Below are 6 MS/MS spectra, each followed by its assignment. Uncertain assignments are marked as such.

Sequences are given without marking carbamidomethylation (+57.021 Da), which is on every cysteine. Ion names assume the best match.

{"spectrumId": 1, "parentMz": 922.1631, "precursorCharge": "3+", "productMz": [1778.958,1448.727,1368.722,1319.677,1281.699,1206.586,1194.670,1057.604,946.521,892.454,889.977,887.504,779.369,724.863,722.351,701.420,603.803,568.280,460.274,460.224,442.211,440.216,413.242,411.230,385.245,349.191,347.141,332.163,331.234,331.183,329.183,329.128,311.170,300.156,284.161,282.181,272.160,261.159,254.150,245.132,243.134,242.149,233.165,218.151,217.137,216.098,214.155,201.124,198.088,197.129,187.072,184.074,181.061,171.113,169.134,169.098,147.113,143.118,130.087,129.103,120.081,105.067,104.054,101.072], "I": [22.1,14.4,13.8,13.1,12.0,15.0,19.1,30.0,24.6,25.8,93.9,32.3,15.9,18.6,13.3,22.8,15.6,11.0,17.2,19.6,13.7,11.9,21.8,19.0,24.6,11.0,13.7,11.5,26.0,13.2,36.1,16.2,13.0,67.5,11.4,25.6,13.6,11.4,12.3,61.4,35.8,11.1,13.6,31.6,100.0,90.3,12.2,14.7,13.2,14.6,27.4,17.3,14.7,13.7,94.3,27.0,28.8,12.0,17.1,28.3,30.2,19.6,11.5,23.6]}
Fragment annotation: y1 (147.113) | y2 (218.151) | y3 (331.234) | y4 (460.274) | y7 (701.420) | y8 (887.504) | y10 (1057.604) | y11 (1194.670) | y12 (1281.699) | y13 (1368.722) | y17 (1778.958) | y17++ (889.977) | y18++ (946.521) | b2 (245.132) | b3 (332.163) | b4 (460.224) | y1-H2O (129.103) | y1-NH3 (130.087) | y2-NH3 (201.124) | b4-H2O (442.211) | a2 (217.137) | int(GAL) (242.149) | int(IPA) (282.181) | int(LEG) (300.156) | int(SQL-H2O) (311.170) | int(MSQ-H2O) (329.128) | int(SQL) (329.183) | int(MSQ) (347.141) | int(LEGI) (413.242) | Q immonium (101.072) | M immonium (104.054)
Candidate: LMSQLEGIIPALESSHGIWGALELAK selected as M+1 - 0.99

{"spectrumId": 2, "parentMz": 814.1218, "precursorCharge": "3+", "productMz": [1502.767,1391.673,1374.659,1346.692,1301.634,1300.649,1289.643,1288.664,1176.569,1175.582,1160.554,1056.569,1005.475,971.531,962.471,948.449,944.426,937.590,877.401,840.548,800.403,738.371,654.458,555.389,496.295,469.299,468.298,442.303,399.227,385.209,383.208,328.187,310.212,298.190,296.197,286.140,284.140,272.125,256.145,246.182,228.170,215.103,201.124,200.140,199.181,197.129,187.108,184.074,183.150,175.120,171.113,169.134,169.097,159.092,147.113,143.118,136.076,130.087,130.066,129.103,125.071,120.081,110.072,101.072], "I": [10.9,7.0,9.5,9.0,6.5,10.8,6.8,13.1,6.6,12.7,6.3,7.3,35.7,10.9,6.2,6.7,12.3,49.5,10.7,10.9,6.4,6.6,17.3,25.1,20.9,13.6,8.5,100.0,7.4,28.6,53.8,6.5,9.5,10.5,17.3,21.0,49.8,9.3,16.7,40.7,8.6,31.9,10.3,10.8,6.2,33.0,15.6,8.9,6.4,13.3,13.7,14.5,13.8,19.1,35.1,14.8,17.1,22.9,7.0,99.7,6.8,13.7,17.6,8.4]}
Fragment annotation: y1 (147.113) | y2 (246.182) | y4 (442.303) | y5 (555.389) | y6 (654.458) | y8 (937.590) | y8++ (469.299) | y17++ (971.531) | b2 (215.103) | b3 (328.187) | b4 (385.209) | b13 (1374.659) | b14 (1502.767) | b15++ (800.403) | y1-H2O (129.103) | y1-NH3 (130.087) | y2-H2O (228.170) | a2 (187.108) | int(LG-CO) (143.118) | int(PV-CO) (169.134) | int(LG) (171.113) | int(PV) (197.129) | int(AK) (200.140) | int(PW-CO) (256.145) | int(PW) (284.140) | int(DLG) (286.140) | int(PVV) (296.197) | int(VLP) (310.212) | int(PWV) (383.208) | int(DLGI) (399.227) | int(PWVL) (496.295) | Y immonium (136.076) | W immonium (159.092)
Candidate: VDLGIGAYRDENAKPWVLPVVK selected as M+1 - 0.99

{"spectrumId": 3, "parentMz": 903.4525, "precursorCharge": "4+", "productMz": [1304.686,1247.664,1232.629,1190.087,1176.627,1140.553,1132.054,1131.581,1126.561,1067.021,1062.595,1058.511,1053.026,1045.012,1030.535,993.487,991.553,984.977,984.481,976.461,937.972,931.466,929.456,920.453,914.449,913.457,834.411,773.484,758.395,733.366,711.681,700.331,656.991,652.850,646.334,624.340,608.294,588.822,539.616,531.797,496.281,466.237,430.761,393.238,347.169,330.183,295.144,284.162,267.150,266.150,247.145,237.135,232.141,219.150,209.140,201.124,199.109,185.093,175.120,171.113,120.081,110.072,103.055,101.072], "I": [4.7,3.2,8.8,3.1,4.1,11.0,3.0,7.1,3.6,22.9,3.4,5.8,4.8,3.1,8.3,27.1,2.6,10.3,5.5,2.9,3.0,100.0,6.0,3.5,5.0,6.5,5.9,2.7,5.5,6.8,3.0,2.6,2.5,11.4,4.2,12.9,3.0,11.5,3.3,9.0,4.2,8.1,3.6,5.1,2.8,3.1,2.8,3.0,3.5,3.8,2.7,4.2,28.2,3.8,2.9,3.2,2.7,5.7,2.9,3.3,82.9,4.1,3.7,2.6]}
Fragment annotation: y1 (175.120) | y2 (232.141) | y3 (347.169) | y5 (646.334) | y6 (733.366) | y7 (834.411) | y8 (931.466) | y8++ (466.237) | y9 (1030.535) | y10 (1131.581) | y11 (1232.629) | b2 (237.135) | b3 (393.238) | b7 (773.484) | b8++ (430.761) | b9 (991.553) | b9++ (496.281) | b10 (1062.595) | b10++ (531.797) | b11 (1176.627) | b11++ (588.822) | b12 (1247.664) | b12++ (624.340) | b13 (1304.686) | b13++ (652.850) | b15++ (758.395) | b16+++ (539.616) | b19++ (929.456) | b20++ (993.487) | b21++ (1067.021) | b21+++ (711.681) | b22++ (1140.553) | b23++ (1190.087) | y8-H2O (913.457) | y8-NH3 (914.449) | b19-H2O++ (920.453) | b20-H2O++ (984.481) | b20-NH3++ (984.977) | b21-NH3++ (1058.511) | b22-NH3++ (1132.054) | a2 (209.140) | int(GL) (171.113) | int(PT) (199.109) | int(LS) (201.124) | int(FV-CO) (219.150) | int(FV) (247.145) | int(FF-CO) (267.150) | int(FF) (295.144) | int(PTSWLD) (700.331) | Q immonium (101.072) | H immonium (110.072) | F immonium (120.081)
Candidate: HVRPGLLSMANAGPNTN(-nh3)GSQFFVTTVPTSWLDGR - 0.60 or HVRPGLLSMANAGPN(-nh3)TNGSQFFVTTVPTSWLDGR - 0.05 or HVRPGLLSMANAGPNTNGSQ(-nh3)FFVTTVPTSWLDGR - 0.05
The peaks do not settle the modification site.

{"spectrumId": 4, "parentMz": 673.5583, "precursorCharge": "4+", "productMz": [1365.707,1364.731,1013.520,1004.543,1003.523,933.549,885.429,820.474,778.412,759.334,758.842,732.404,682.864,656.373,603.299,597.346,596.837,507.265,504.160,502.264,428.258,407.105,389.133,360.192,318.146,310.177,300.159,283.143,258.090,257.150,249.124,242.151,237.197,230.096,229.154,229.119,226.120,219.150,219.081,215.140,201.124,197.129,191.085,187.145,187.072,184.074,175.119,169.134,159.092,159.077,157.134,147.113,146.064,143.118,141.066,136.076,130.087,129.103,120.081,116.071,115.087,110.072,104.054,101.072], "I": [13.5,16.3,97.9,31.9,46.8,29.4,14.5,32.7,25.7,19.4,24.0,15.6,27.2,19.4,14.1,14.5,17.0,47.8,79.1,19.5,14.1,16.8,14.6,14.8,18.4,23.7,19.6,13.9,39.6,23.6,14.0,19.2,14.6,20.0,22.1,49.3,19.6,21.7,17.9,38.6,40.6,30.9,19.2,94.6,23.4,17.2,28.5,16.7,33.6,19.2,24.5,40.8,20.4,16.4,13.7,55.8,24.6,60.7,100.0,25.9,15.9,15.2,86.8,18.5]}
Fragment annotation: y1 (147.113) | y2 (310.177) | y8 (1013.520) | y8++ (507.265) | y12++ (758.842) | b2 (187.072) | b7 (759.334) | y1-H2O (129.103) | y1-NH3 (130.087) | a2 (159.077) | int(MPC) (389.133) | int(CMD) (407.105) | int(PCMD) (504.160) | int(PPRHD) (603.299) | M immonium (104.054) | H immonium (110.072) | Y immonium (136.076) | W immonium (159.092)
Candidate: GEGSWEILGIMPCMDPPRHDTYK selected as M+2 - 0.90

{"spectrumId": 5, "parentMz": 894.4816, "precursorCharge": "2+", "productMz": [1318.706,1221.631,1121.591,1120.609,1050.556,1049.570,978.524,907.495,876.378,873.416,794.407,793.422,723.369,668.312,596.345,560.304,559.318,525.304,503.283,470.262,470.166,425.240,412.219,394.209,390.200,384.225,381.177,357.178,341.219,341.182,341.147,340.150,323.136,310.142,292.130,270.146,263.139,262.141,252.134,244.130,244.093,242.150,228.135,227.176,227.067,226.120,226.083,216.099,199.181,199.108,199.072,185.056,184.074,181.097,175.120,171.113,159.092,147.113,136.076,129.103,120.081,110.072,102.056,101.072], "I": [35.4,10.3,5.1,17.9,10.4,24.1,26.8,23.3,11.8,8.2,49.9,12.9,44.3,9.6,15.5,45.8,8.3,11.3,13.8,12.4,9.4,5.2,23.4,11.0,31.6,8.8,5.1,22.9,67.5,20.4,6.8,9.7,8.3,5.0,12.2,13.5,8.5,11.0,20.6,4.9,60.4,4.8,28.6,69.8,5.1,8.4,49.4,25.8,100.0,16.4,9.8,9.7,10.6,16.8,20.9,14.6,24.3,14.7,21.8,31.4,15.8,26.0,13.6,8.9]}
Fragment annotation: y1 (147.113) | y2 (262.141) | y4 (390.200) | y5 (503.283) | y6 (560.304) | y7 (723.369) | y8 (794.407) | y9 (907.495) | y10 (978.524) | y11 (1049.570) | y12 (1120.609) | y14 (1318.706) | b2 (227.176) | b3 (341.219) | b4 (470.262) | y1-H2O (129.103) | y2-H2O (244.130) | a2 (199.181) | int(GL) (171.113) | int(PT-H2O) (181.097) | int(PT) (199.108) | int(NE-CO) (216.099) | int(NE-H2O) (226.083) | int(IN) (228.135) | int(LGA) (242.150) | int(NE) (244.093) | int(PTA-H2O) (252.134) | int(PTA) (270.146) | int(AYG) (292.130) | int(NEP-H2O) (323.136) | int(NEP) (341.147) | int(PTAA) (341.182) | int(INE) (357.178) | int(PTAAA) (412.219) | int(PTAAAI) (525.304) | E immonium (102.056) | Y immonium (136.076)
Candidate: IINEPTAAAIAYGLGAN(deam)K - 0.99
Mass error: +1.2 ppm

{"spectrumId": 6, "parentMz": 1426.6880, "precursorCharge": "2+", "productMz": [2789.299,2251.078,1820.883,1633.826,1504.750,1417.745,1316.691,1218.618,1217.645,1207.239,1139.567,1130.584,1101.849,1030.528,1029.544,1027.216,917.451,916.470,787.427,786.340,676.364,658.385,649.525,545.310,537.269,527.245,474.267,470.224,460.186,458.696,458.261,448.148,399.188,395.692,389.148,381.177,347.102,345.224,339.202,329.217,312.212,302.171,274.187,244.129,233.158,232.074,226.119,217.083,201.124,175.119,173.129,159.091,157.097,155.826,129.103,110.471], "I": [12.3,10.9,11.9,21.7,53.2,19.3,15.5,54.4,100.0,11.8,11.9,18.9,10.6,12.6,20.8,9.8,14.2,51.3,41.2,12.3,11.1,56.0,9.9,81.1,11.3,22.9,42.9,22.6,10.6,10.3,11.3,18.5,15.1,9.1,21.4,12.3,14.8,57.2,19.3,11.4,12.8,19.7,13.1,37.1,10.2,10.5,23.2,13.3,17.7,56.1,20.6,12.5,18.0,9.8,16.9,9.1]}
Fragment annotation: y1 (175.119) | y2 (274.187) | y3 (345.224) | y4 (474.267) | y5 (545.310) | y6 (658.385) | y7 (787.427) | y8 (916.470) | y9 (1029.544) | y10 (1130.584) | y11 (1217.645) | y12 (1316.691) | y13 (1417.745) | y15 (1633.826) | b2 (157.097) | b3 (244.129) | b5 (458.261) | b9 (917.451) | b3-H2O (226.119) | b4-H2O (339.202) | b8-H2O (786.340) | a2 (129.103) | int(SI-CO) (173.129) | int(SI) (201.124) | int(TD) (217.083) | int(AC) (232.074) | int(SIT) (302.171) | int(DAC) (347.102) | int(CID) (389.148) | int(TDAC) (448.148) | int(DACI) (460.186) | W immonium (159.091)
Candidate: GVSITDACIDWESTVSTLEELAEAVR selected as M+1 - 0.99

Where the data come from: The biological source of the sample is Neurospora crassa. Recorded for this sample: strain: FGSC 2489; genotype: wild type; medium: Vogel's salts, pre-grown on 2% sucrose; treatment: cellobiose; dose: 0.5%; time: 2 minute. Proteins were subjected to digestion with trypsin. Source instrument: Q Exactive.